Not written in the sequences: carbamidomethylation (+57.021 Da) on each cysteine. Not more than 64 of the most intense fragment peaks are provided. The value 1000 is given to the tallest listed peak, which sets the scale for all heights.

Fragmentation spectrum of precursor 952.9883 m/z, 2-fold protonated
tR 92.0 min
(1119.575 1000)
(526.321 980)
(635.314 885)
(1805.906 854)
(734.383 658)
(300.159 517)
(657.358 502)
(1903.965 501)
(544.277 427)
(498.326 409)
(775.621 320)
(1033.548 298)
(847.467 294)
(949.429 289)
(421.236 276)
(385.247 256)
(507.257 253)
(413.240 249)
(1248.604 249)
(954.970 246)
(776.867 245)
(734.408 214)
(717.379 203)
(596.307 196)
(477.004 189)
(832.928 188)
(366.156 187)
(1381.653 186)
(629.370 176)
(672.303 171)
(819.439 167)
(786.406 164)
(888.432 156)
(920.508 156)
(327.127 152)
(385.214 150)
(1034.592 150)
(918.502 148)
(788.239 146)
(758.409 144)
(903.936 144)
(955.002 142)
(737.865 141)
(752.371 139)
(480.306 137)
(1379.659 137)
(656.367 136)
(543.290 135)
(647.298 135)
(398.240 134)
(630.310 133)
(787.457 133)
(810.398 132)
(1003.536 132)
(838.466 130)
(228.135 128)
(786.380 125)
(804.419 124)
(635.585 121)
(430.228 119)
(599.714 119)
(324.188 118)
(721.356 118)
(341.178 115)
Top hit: ALDLLMESNAIVQSMAAK
Estimated probability: 99%
Could also be: none in contention
Mods: none
Precursor mass error: -6.6 ppm
Share of listed intensity explained: 39%
Protein: 2-amino-3-ketobutyrate coenzyme A ligase, mitochondrial (GCAT, Q0P5L8)
Protein's organism: Bos taurus
Neutral mass: 1903.962 Da
Residues whose order the peaks leave open: A1-L4, S8-N9, S14-K18
Fragment assignments: 507.257 -> y5; 635.314 -> y6; 734.383 -> y7; 847.467 -> y8; 918.502 -> y9; 1119.575 -> y11; 1379.659 -> y13; 413.240 -> b4; 526.321 -> b5; 657.358 -> b6; 786.406 -> b7; 737.865 -> y14-H2O++; 498.326 -> a5; 629.370 -> a6; 758.409 -> a7; 398.240 -> int NAIV

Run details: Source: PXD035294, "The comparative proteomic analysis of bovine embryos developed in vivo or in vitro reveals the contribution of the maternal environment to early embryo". Organism: Bos taurus. Proteolysis: trypsin. MS/MS acquired on timsTOF.